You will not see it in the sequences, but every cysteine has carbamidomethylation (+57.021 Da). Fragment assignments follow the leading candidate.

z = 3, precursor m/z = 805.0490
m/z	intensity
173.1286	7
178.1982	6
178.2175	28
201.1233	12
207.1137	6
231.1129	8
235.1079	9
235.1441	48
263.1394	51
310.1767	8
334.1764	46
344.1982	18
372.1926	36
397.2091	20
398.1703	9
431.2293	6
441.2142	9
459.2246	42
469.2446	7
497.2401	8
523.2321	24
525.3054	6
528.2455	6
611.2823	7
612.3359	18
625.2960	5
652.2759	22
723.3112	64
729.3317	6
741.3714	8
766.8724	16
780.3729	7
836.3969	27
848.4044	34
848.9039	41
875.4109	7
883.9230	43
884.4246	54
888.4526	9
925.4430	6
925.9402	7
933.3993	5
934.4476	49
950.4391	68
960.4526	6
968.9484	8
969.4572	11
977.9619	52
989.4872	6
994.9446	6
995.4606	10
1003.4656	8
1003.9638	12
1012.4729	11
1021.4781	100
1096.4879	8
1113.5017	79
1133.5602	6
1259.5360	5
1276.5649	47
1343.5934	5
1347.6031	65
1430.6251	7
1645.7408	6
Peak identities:
- internal IS-CO, 173.1286
- internal IS, 201.1233
- internal AY-CO, 207.1137
- a2+, 231.1129
- internal AY, 235.1079
- y2+, 310.1767
- a3+, 344.1982
- b3+, 372.1926
- y3+, 397.2091
- a4+, 431.2293
- b4-H2O+, 441.2142
- b4+, 459.2246
- y4+, 525.3054
- b5-H2O+, 528.2455
- y5+, 612.3359
- y13++, 766.8724
- y14++, 848.4044
- y14++ iso1, 848.9039
- y15-NH3++, 875.4109
- y15++, 883.9230
- y15++ iso1, 884.4246
- y7+, 888.4526
- y16-H2O++, 925.4430
- y16-NH3++, 925.9402
- y16++, 934.4476
- y17-NH3++, 969.4572
- y17++, 977.9619
- y8+, 989.4872
- y18-H2O++, 1012.4729
- y18++, 1021.4781
- y10+, 1133.5602
Suggested sequence: (pyro)-QFISSTAYNREGSTFESKSYK
Certainty: 0.99
Not ruled out: none
Formula: C107H157N27O37
Calculated mass: 2412.1234 Da
Precursor error: +0.7 ppm
Intensity explained: 48%
Bond coverage: 13 of 20
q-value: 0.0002
Stretches of unproven order: Q1-I3, N9-E11, G12-S13, F15-E16, Y20-K21
Another precursor seems to contribute: VYAYYNLAESCTR (2+), giving b2+ 263.1394, b3+ 334.1764, b4+ 497.2401, y4+ 523.2321, y5+ 652.2759, y6+ 723.3112, y7+ 836.3969, y8+ 950.4391, y9+ 1113.5017, y10+ 1276.5649, y11+ 1347.6031

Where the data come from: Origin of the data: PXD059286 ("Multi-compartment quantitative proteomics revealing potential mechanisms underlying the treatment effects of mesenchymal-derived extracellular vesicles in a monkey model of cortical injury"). Source species: Macaca mulatta. The sample: material: depleted plasma; health: cortical injury of primary motor cortex; time: 14 days after injury (before second infusion). The peptides come from proteins digested with trypsin. These are HCD spectra acquired on Orbitrap Fusion Lumos.